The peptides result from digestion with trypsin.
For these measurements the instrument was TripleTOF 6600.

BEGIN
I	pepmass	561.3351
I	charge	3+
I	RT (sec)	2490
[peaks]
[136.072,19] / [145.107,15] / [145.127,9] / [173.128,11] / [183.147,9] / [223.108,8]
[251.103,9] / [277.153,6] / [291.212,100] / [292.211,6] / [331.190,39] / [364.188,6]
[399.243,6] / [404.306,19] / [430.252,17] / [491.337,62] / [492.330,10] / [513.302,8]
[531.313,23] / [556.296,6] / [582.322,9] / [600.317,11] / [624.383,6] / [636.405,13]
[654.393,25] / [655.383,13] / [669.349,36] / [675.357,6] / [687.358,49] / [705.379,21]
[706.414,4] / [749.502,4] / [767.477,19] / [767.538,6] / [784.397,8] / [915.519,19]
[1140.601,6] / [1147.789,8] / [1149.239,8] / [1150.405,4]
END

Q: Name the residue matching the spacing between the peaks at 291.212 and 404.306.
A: The spacing comes out at 113.094. That corresponds to leucine or isoleucine (L/I), residue mass 113.084.

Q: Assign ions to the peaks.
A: y1 = 291.212, y2 = 404.306, y3 = 491.337, y4 = 654.393, y5 = 767.477, b1 = 331.190, b2 = 430.252, b3 = 531.313, b5 = 705.379, b7 = 915.519, b3-H2O = 513.302, b4-H2O = 600.317, b5-H2O = 687.358, b6-H2O = 784.397, int. YS-CO = 223.108, int. YS = 251.103, int. IYS = 364.188

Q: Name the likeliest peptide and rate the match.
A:
1. [iTRAQ4plex]-WVTSSPIIYSLK[iTRAQ4plex] - 0.99

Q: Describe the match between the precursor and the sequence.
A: The m/z should be 561.3304 in theory, so the error is +8.3 ppm.

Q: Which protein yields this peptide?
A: Leucine-rich repeat-containing N-terminal plant-type domain-containing protein (COLO4_30249, A0A1R3H9S0), residues 341 to 352.